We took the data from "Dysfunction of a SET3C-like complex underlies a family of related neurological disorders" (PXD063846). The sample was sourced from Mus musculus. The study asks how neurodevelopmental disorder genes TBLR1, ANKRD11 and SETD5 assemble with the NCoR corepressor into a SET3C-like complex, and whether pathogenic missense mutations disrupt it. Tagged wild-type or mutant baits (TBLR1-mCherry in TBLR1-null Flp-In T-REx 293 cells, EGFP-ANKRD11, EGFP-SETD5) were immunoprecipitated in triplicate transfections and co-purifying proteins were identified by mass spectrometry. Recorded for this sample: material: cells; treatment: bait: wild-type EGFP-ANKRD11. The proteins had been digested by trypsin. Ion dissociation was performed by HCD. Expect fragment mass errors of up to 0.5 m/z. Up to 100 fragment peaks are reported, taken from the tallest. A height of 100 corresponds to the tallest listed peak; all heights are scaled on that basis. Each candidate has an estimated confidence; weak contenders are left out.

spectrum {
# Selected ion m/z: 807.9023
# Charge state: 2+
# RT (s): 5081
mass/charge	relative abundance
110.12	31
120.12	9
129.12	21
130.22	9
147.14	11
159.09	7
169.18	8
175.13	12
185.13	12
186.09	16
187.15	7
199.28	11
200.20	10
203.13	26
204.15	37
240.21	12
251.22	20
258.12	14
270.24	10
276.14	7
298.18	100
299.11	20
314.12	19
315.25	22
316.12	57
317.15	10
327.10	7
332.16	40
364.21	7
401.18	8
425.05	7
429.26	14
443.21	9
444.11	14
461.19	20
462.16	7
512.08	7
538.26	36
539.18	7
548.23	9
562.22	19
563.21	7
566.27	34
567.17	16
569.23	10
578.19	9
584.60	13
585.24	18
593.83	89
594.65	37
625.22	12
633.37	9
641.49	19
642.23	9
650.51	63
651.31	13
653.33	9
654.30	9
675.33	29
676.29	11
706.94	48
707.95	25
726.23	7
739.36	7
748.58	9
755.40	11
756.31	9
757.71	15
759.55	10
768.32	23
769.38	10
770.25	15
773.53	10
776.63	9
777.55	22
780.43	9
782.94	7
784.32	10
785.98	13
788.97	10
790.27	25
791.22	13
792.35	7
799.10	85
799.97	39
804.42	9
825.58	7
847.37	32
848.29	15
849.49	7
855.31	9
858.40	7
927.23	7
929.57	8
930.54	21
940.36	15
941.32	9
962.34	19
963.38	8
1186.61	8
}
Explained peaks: [(147.14, "y1 +K"), (204.15, "y2 +G"), (332.16, "y3 +Q"), (461.19, "y4 +E"), (562.22, "y5 +T"), (675.33, "y6 +L"), (790.27, "y7 +D"), (847.37, "y8 +G"), (962.34, "y9 +D"), (1186.61, "y11 +HS"), (593.83, "y11^2"), (650.51, "y12^2 +L"), (706.94, "y13^2 +I"), (203.13, "b2 +TT"), (316.12, "b3 +I"), (429.26, "b4 +L"), (566.27, "b5 +H"), (653.33, "b6 +S"), (768.32, "b7 +D"), (940.36, "b9 +GD"), (129.12, "y1-H2O"), (186.09, "y2-H2O"), (314.12, "y3-H2O"), (443.21, "y4-H2O"), (185.13, "b2-H2O"), (298.18, "b3-H2O"), (548.23, "b5-H2O"), (175.13, "a2"), (401.18, "a4"), (538.26, "a5"), (799.10, "parent-H2O^2"), (110.12, "imm H"), (462.16, "y4+i"), (563.21, "y5+i"), (567.17, "b5+i"), (676.29, "y6+i"), (769.38, "b7+i"), (791.22, "y7+i"), (848.29, "y8+i"), (941.32, "b9+i"), (963.38, "y9+i")]
Peptide candidates:
#1 TTILHSDGDLTEQGK (confidence 99%)
Calculated mass: 1613.7897 Da
Precursor mass error: +0.2 ppm
Explained intensity: 60%
Termini: one end was not made by the enzyme